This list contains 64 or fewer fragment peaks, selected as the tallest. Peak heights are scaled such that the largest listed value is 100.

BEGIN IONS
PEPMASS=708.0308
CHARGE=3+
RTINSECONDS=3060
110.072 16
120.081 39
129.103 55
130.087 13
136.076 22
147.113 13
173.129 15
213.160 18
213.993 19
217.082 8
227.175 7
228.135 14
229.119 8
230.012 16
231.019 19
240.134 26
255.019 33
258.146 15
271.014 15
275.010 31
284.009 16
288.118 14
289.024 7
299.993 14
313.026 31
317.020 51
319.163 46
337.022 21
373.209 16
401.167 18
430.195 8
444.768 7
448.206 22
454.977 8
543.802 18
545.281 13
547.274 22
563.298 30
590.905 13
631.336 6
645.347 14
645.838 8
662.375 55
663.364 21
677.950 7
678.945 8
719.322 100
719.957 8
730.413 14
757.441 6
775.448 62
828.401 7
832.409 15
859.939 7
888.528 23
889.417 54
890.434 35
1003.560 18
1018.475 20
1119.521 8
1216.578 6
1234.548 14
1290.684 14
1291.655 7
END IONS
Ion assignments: y3 = 319.16; y4 = 448.21; y5 = 547.27; y7 = 719.32; y8 = 832.41; y10 = 1018.48; y11 = 1119.52; y12 = 1234.55; b5 = 563.30; b7 = 775.45; b8 = 888.53; b8++ = 444.77; b9 = 1003.56; b12 = 1290.68; b12++ = 645.84; y4-H2O = 430.20; b5-H2O = 545.28; b6-NH3 = 645.35; b7-H2O = 757.44; b10-H2O++ = 543.80; int(LV) = 213.16; int(DT) = 217.08; int(LL) = 227.18; int(GLG) = 228.14; int(LD) = 229.12; int(EK-H2O) = 240.13; int(EK) = 258.15; int(TEG) = 288.12; int(GDVE) = 401.17; H immonium = 110.07
Likeliest peptide: PNHTLVLLDTEGLGDVEKGD
Assignment confidence: near certain
Elemental formula: C91H148N24O34; Precursor mass error: +5.5 ppm; Measured neutral mass: 2121.071 Da; Stretches of unproven order: P1-L5, V6-L7, E11-G12, G14-D15, K18-D20

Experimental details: Source organism: Homo sapiens. The technique used to fragment the peptides was HCD.